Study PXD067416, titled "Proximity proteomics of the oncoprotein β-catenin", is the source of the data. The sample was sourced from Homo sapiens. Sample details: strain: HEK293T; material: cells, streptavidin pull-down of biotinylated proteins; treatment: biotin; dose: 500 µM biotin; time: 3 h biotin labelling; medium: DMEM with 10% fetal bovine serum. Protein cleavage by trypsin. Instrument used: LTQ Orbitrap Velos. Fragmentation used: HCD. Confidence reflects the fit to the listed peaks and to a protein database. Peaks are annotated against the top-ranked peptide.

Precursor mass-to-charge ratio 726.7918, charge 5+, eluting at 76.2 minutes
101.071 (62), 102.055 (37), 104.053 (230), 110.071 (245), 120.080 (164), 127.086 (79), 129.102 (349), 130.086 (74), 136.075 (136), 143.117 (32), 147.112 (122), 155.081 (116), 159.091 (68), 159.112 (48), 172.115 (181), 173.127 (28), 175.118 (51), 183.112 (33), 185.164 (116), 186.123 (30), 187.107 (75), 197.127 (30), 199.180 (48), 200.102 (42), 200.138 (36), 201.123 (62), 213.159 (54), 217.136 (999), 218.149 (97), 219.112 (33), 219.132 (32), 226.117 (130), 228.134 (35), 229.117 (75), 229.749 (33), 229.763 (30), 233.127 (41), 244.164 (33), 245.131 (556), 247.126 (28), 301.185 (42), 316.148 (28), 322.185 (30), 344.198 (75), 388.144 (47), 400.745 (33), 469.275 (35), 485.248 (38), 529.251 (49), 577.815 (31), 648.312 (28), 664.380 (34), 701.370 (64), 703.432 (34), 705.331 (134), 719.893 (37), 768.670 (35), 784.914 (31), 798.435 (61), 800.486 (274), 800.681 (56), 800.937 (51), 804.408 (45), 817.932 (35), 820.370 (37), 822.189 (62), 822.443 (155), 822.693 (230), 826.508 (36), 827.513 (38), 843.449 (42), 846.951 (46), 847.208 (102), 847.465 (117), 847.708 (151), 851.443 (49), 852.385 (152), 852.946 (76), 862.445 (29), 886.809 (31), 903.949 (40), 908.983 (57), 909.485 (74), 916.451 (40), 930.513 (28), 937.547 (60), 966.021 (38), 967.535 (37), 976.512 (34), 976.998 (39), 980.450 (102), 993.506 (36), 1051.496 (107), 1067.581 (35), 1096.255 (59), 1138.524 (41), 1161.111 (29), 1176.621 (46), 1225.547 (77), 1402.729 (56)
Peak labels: 101.07 Q immonium; 102.06 E immonium; 104.05 M immonium; 110.07 H immonium; 129.10 y1-18; 130.09 y1-17; 147.11 y1; 200.14 y2-18; 201.12 y2-17; 217.14 a2; 218.15 y2; 245.13 b2; 344.20 b3; 400.75 y8^2; 469.28 y9^2; 703.43 y7; 719.89 y13^2; 800.49 y8; 800.94 b16^2; 852.95 y15^2; 886.81 y24^3; 909.49 y16^2; 937.55 y9; 966.02 y17^2; 976.51 b27^3; 1067.58 b11-18; 1096.26 y31^3
Rank 1: MLVSGAGDIKLTKDGNVLLHEMQ[+0.9840]IQHPTASLIAK
How sure: toss-up, 40%
Other possibilities: MLVSGAGDIKLTKDGNVLLHEMQIQ[+0.9840]HPTASLIAK [toss-up, 40%]
The site of the modification is ambiguous.
Neutral mass: 3628.923 Da